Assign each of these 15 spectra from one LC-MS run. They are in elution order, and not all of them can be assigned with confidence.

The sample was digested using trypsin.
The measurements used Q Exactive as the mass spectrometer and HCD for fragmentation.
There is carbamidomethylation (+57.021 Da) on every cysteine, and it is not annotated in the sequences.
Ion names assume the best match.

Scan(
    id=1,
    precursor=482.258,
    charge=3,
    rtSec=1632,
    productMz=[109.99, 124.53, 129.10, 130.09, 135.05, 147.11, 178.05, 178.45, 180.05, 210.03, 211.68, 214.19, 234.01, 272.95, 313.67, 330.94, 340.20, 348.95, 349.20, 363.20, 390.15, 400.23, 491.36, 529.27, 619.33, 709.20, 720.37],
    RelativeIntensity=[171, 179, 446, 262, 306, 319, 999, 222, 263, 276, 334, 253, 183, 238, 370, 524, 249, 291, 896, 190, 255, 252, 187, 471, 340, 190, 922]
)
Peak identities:
129.10: y1-H2O
130.09: y1-NH3
147.11: y1
313.67: b5 2+
363.20: b6 2+
400.23: b3
529.27: b4
720.37: y6
Top candidate: RKDEPVTCQLAK (high)

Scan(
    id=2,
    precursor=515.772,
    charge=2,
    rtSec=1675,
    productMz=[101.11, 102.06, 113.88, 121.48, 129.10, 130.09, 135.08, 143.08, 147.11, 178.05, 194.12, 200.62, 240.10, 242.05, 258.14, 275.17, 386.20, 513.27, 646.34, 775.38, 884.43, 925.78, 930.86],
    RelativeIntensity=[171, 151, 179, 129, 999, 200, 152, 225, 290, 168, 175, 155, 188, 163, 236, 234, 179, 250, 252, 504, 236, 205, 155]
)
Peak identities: none made
Top candidate: no reliable match

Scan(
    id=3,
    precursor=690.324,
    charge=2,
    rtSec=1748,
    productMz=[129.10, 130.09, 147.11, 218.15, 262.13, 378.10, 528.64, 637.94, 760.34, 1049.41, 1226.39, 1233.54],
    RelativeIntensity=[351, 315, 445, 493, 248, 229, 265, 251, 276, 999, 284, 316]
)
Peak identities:
129.10: y1-H2O
130.09: y1-NH3
147.11: y1
218.15: y2
760.34: b7
1049.41: b9
1233.54: b11
Top candidate: RGCDVATCEIAK (high)

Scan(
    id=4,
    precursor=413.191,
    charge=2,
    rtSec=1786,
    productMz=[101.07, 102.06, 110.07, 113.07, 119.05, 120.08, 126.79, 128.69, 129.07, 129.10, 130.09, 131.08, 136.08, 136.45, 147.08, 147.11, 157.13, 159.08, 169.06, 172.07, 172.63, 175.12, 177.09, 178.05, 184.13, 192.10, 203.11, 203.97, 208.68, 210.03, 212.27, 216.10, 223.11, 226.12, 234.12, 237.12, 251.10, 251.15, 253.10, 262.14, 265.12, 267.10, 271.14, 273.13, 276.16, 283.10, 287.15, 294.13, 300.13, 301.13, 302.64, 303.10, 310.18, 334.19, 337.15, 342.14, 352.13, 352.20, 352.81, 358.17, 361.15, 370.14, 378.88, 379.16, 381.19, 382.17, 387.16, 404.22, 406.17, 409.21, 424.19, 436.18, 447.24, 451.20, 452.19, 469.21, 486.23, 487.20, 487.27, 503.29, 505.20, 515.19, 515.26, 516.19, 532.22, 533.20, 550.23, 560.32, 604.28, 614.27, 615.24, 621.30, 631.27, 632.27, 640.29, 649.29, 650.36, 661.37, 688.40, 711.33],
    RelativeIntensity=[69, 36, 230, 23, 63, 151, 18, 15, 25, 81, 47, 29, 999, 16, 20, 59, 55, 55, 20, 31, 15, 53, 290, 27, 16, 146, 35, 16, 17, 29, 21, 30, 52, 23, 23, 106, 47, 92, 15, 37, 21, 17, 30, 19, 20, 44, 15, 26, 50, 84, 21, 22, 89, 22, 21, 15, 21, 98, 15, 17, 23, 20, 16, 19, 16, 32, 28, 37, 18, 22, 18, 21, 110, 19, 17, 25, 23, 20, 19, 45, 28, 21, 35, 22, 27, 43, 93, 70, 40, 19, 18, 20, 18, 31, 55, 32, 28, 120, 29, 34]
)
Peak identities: none made
Top candidate: none found

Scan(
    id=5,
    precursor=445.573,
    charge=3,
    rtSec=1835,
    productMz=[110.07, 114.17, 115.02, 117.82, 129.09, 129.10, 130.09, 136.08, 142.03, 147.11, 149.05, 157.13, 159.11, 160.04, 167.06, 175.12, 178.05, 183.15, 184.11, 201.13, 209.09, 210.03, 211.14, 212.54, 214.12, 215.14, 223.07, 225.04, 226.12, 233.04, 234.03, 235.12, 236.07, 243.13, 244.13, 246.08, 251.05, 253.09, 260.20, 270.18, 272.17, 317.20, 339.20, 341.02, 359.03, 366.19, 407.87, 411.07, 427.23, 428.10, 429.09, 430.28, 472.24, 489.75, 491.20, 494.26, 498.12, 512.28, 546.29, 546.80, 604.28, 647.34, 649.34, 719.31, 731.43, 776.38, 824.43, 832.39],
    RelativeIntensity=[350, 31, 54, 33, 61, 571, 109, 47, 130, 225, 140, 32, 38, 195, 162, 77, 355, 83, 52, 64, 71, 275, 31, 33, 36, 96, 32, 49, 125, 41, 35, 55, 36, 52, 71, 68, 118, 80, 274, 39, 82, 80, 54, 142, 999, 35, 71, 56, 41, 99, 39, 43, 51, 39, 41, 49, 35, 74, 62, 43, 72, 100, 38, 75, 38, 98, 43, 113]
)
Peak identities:
110.07: imm. H
129.10: y1-H2O
130.09: y1-NH3
147.11: y1
226.12: b2-H2O
244.13: b2
260.20: y2
339.20: b3-H2O
472.24: b4
489.75: y8 2+
491.20: THHD internal
512.28: y4
546.29: y9 2+
649.34: y5
Top candidate: DKLDLTHHDLK (high)

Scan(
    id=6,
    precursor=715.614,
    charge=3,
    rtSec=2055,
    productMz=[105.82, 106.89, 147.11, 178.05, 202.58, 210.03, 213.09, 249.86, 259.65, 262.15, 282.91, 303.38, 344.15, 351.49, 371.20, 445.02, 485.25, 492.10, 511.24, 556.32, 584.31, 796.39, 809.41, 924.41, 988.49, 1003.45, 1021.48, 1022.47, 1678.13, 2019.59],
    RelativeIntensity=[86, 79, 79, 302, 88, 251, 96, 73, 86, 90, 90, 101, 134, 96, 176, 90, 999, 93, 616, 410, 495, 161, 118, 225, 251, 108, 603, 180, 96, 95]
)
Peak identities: none made
Top candidate: no peptide assigned

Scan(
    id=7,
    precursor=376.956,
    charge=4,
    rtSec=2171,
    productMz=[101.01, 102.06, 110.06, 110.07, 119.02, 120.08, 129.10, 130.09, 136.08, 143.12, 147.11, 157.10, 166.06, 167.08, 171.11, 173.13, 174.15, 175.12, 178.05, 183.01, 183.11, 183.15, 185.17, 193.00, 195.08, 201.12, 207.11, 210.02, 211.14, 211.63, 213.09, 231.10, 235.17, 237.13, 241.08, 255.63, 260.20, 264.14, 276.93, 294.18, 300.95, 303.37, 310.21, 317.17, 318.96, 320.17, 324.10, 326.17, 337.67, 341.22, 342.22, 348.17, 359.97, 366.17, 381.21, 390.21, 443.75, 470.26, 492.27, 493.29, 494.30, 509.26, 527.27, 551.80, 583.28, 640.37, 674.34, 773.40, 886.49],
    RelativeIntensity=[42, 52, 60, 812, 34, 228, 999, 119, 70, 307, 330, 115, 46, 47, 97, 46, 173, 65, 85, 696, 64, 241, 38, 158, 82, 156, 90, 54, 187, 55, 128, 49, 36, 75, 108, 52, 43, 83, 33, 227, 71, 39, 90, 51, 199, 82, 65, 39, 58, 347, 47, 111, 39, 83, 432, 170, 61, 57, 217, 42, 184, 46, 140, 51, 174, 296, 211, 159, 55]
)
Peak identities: none made
Top candidate: no confident match

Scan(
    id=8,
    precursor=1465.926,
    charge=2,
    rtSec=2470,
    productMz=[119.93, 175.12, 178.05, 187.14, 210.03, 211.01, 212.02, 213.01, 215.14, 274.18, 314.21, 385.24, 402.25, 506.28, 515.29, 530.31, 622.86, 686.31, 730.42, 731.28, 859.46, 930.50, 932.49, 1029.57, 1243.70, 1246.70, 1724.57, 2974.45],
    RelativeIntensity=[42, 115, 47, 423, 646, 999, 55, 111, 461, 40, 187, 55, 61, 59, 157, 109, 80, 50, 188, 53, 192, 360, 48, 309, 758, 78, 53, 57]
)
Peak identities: none made
Top candidate: unassigned

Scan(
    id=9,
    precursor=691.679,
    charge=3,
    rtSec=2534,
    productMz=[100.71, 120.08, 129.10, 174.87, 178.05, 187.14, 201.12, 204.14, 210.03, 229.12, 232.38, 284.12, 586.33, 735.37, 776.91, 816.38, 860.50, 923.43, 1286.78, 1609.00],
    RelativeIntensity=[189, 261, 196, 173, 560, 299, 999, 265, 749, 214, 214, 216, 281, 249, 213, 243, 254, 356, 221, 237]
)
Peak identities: none made
Top candidate: not identified

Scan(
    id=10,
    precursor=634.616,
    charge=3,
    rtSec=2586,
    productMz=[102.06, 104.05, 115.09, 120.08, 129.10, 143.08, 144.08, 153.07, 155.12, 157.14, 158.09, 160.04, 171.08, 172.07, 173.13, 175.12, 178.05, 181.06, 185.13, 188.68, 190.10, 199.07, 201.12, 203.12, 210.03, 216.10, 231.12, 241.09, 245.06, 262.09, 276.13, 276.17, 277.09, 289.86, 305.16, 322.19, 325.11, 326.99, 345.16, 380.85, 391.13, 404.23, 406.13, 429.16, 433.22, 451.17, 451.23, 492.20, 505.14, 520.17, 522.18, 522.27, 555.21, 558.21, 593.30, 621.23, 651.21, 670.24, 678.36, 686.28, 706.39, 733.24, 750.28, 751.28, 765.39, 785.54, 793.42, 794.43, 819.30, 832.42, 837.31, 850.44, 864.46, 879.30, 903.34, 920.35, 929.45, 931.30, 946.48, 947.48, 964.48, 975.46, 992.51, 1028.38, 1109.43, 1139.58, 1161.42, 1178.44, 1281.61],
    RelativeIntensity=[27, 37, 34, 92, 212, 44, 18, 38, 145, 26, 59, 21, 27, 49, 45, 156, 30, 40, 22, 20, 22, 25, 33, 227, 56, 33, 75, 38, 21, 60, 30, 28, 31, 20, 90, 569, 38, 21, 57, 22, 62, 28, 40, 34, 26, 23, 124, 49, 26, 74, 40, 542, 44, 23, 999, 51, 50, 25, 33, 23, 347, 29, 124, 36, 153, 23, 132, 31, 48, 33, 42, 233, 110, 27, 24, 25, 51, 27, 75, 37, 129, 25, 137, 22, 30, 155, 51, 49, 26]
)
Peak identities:
102.06: imm. E
104.05: imm. M
115.09: AA-CO internal
120.08: imm. F
143.08: AA internal
144.08: NG-CO internal
157.14: LA-CO internal
158.09: y1-NH3
172.07: NG internal
173.13: SL-CO internal
175.12: y1
185.13: LA internal
201.12: SL internal
203.12: a2
216.10: TN internal
231.12: b2
262.09: NM(+15.99) internal
277.09: M(+15.99)E internal
305.16: y2-NH3
322.19: y2
345.16: b3
391.13: NM(+15.99)E internal
406.13: M(+15.99)EE internal
433.22: y3-H2O
451.23: y3
492.20: b4
520.17: NM(+15.99)EE internal
522.27: y4
593.30: y5
621.23: b5
686.28: b6-CH4SO
706.39: y6
750.28: b6
793.42: y7
819.30: b7-H2O
837.31: b7
850.44: y8
920.35: b8-H2O
946.48: y9-H2O
964.48: y9
1109.43: b10
1178.44: b11-H2O
1281.61: y12
Top candidate: VMNM(+15.99)EESTNGSLAAEFR (very high)

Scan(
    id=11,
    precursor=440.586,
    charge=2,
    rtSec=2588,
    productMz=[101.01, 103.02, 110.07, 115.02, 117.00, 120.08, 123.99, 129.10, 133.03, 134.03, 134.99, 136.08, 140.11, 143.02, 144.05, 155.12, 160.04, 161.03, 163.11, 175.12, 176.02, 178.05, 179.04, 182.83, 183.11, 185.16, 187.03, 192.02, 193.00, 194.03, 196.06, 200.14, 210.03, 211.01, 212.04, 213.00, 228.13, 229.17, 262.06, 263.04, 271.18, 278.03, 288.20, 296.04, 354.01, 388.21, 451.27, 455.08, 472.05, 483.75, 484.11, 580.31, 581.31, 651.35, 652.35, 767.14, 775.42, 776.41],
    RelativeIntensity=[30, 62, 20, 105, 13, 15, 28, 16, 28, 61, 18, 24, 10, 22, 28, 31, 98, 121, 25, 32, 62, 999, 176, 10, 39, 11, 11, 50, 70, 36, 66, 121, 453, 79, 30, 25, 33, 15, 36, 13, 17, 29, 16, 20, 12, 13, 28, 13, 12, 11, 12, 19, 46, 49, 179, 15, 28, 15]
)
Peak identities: none made
Top candidate: unassigned

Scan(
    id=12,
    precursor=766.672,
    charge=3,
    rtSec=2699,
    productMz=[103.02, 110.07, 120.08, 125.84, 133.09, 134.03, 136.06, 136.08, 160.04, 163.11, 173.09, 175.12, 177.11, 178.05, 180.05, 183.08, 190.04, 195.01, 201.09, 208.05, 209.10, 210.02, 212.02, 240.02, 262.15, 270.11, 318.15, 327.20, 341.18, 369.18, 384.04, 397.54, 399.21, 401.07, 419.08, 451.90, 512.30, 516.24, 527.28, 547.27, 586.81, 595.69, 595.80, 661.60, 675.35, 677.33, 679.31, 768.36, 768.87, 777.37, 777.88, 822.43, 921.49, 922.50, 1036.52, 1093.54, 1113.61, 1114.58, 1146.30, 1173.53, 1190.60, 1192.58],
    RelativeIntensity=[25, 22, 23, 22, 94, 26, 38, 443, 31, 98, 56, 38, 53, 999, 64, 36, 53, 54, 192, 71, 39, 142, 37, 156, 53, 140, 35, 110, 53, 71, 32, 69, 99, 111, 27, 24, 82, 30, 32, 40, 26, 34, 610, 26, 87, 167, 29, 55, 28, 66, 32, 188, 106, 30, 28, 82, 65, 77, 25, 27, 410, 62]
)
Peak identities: none made
Top candidate: no peptide assigned

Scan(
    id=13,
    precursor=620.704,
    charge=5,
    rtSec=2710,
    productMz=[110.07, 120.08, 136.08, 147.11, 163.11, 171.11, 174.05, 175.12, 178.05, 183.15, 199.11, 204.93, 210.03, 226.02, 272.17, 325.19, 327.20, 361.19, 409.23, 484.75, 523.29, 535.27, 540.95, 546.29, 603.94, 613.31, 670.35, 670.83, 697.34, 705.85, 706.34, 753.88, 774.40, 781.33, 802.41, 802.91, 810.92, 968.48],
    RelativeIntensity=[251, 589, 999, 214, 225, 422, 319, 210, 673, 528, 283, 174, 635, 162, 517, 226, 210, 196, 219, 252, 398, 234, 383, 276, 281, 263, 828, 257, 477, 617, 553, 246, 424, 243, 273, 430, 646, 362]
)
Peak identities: none made
Top candidate: unassigned

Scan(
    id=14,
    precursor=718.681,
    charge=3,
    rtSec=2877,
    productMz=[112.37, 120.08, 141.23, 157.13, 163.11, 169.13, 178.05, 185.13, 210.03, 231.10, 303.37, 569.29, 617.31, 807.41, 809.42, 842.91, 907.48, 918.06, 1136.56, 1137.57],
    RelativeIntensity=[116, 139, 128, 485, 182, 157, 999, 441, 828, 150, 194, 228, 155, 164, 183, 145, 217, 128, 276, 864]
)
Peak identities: none made
Top candidate: no confident match

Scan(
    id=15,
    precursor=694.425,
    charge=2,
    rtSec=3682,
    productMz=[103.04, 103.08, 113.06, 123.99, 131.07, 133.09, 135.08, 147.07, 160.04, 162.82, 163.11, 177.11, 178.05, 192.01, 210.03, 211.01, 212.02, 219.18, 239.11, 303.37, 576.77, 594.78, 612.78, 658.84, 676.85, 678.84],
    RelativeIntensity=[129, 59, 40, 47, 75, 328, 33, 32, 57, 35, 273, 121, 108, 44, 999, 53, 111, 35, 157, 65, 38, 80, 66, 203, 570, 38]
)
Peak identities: none made
Top candidate: no reliable match